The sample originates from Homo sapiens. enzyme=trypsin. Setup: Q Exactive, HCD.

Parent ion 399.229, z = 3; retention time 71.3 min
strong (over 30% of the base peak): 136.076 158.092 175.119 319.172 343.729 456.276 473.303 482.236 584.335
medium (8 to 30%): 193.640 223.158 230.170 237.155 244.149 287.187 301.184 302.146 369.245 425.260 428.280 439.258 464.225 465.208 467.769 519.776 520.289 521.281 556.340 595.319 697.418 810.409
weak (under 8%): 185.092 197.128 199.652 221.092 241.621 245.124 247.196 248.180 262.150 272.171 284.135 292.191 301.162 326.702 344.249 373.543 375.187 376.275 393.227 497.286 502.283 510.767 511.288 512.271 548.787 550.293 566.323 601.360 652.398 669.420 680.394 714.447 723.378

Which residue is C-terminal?
It is arginine (R).

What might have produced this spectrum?
1. [TMT6plex]-RSQIYGSR (0.99)

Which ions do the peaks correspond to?
y4 (482.236); b3-NH3 (584.335); y3 (319.172); imm(Y) (136.076); y1 (175.119); b2 (473.303); y1-NH3 (158.092); b2-NH3 (456.276); intact tag (230.170); y5 (595.319); b6²⁺ (467.769); b3²⁺ (301.184); y7 (810.409); y4-NH3 (465.208); b2²⁺ (237.155); y3-NH3 (302.146); b4-NH3 (697.418); b5²⁺ (439.258); b1²⁺ (193.640); y4-H2O (464.225); internal YG (221.092); y2-NH3 (245.124); y2 (262.150); b7²⁺ (511.288); b7-H2O²⁺ (502.283); p-H2O³⁺ (393.227); b3 (601.360); y3-H2O (301.162); y6 (723.378); y4²⁺ (241.621); b4 (714.447)